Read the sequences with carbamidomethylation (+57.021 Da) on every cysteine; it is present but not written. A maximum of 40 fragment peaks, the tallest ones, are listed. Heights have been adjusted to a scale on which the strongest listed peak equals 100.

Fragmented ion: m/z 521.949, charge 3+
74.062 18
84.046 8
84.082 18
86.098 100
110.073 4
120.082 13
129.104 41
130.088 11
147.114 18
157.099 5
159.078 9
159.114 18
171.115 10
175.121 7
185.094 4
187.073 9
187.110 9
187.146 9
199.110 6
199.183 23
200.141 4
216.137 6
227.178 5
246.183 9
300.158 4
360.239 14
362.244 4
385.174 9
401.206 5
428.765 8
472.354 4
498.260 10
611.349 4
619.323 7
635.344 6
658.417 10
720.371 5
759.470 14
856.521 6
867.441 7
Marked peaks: nothing assigned
Candidates: unassigned
Measured neutral mass: 1562.825 Da

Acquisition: Derived from Borreliella burgdorferi. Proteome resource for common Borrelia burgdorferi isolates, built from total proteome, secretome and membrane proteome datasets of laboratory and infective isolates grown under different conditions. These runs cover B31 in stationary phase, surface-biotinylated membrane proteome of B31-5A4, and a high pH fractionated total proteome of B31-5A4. Sample conditions: strain: B31; time: stationary phase; method: Q Exactive.